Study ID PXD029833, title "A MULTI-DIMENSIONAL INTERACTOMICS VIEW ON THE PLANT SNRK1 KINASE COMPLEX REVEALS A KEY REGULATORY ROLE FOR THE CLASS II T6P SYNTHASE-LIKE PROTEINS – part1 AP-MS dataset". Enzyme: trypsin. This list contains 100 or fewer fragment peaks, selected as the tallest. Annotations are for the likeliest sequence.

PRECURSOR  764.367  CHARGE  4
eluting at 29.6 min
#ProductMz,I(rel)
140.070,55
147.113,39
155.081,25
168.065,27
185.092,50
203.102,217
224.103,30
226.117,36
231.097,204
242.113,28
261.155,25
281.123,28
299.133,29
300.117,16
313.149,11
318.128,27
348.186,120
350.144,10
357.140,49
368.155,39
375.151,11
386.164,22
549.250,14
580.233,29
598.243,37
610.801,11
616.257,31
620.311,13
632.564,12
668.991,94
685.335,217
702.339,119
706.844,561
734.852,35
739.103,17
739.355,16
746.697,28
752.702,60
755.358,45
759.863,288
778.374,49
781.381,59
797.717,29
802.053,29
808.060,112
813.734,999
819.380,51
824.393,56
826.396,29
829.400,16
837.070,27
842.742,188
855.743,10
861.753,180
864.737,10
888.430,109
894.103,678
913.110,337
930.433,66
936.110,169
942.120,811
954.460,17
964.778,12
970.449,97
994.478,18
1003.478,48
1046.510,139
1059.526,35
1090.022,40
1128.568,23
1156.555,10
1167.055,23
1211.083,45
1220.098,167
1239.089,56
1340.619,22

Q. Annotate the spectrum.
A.
y1 +K: 147.113
y2 +N: 261.155
y3 +S: 348.186
y8: 819.380
y17++: 824.393
y20+++ +SNR: 668.991
y21++ +L: 1059.526
y23+++ +SH: 781.381
y24++ +P: 1220.098
y24+++: 813.734
y25+++ +S: 842.742
y26+++ +G: 861.753
y27+++ +P: 894.103
y28+++ +G: 913.110
y29+++ +S: 942.120
y29++++: 706.844
y30++++ +E: 739.103
b2 +TE: 231.097
b3 +S: 318.128
b4 +G: 375.151
b7 +PGS: 616.257
b24++: 1167.055
b24+++: 778.374
y20-NH3++: 994.478
y24-H2O++: 1211.083
b3-H2O: 300.117
b4-H2O: 357.140
b7-H2O: 598.243
a2: 203.102
precursor-H2O++++: 759.863
int. GP: 155.081
int. SP: 185.092
int. SGP-H2O: 224.103
int. SGP: 242.113
int. SGPG: 299.133
int. PSSGG: 386.164
y30++++ iso1: 739.355

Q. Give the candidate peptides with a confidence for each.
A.
1) TESGPGSPSHLSNRPSSGGSVTRPSTADSNK (prob. 0.99)